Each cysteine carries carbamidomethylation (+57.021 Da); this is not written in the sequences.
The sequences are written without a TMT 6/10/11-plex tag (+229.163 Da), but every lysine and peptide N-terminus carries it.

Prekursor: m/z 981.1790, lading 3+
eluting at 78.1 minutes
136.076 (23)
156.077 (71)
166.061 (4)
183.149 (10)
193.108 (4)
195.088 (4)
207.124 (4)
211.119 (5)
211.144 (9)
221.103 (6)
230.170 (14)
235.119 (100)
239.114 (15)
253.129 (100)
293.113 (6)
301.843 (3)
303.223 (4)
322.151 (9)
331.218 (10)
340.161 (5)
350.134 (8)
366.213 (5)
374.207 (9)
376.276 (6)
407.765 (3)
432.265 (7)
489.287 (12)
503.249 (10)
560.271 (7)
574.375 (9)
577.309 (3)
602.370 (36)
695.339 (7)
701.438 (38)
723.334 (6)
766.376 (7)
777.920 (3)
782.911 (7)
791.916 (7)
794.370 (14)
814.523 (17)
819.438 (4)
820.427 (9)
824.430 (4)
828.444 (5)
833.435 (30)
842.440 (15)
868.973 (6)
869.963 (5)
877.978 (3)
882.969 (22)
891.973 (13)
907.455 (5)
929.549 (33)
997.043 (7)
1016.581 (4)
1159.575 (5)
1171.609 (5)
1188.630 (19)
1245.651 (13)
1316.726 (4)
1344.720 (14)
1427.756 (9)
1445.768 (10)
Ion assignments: y1 +H (156.077) | y2 +P (253.129) | y3 +L (366.213) | y10 (1159.575) | b1 +T (331.218) | b2 +T (432.265) | b3 +G (489.287) | b4 +I (602.370) | b5 +V (701.438) | b6 +L (814.523) | b7 +D (929.549) | b8 +S (1016.581) | b10 +GD (1188.630) | b11 +G (1245.651) | b12 +V (1344.720) | b13 +T (1445.768) | b14 2+ +H (791.916) | b15 2+ +T (842.440) | b16 2+ +V (891.973) | b18 2+ +PI (997.043) | b21 2+ +YEG (1171.609) | y2-H2O (235.119) | b13-H2O (1427.756) | b14-H2O 2+ (782.911) | b15-H2O 2+ (833.435) | b16-H2O 2+ (882.969) | a1 (303.223) | a4 (574.375) | a12 (1316.726) | int(PI-CO) (183.149) | int(TH-CO) (211.119) | int(PI) (211.144) | int(TH-H2O) (221.103) | int(TH) (239.114) | int(YE) (293.113) | int(THT-H2O) (322.151) | int(THT) (340.161) | int(YEG) (350.134) | int(PIY) (374.207) | int(PIYE) (503.249) | int(PIYEG) (560.271) | int(PIYEGY) (723.334) | immonium Y (136.076) | tag ion (230.170)
First choice: TTGIVLDSGDGVTHTVPIYEGYALPH
ID confidence: near certain, 99%
Other contenders: nothing close
Modified residues: only the fixed ones
Bond coverage: 20 of 25
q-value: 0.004
From protein: Actin (Q6U1K1)
Observed mass: 2940.515 Da
Peptide ends: one end was not made by the enzyme

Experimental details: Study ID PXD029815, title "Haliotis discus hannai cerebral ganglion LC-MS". Species: Haliotis discus hannai. Digestion enzyme: trypsin. The measurements used LTQ FT as the mass spectrometer and HCD for fragmentation.